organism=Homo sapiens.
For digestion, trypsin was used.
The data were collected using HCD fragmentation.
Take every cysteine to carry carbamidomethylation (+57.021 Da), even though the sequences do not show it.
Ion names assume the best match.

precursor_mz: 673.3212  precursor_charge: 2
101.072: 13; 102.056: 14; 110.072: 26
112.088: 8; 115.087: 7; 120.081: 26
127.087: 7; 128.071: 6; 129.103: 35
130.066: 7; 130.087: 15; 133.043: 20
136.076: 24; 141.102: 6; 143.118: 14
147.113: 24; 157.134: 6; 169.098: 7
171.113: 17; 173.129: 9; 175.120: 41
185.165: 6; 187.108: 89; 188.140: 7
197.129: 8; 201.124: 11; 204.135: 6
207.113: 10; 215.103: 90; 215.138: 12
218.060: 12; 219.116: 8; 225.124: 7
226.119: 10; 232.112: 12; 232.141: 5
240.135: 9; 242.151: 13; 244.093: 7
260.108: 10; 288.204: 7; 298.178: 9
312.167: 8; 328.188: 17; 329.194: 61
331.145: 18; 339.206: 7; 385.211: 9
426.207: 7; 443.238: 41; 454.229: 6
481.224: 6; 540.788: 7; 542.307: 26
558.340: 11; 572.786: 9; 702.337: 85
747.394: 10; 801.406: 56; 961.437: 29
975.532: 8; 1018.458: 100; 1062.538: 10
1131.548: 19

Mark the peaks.
175.120: y1
232.141: y2
329.194: y3
443.238: y4
542.307: y5
702.337: y6
801.406: y7
961.437: y8
481.224: y8²⁺
1018.458: y9
1131.548: y10
215.103: b2
328.188: b3
385.211: b4
312.167: y3-NH3
426.207: y4-NH3
187.108: a2
143.118: int(LG-CO)
171.113: int(LG)
218.060: int(GC)
232.112: int(CV-CO)
260.108: int(CV)
331.145: int(LGC)
112.088: R-NH3 immonium
133.043: C(cam) immonium

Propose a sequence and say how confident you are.
DVLGCVCVNPGR (high, 99%)

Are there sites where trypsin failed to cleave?
Missed sites: 0.

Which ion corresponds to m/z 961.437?
m/z 961.437, ion y8, the last 8 residues (CVCVNPGR), charge 1+.

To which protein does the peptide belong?
DNA polymerase alpha subunit B (POLA2, Q14181), residues 550 to 561.

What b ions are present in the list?
b2, b3 and b4.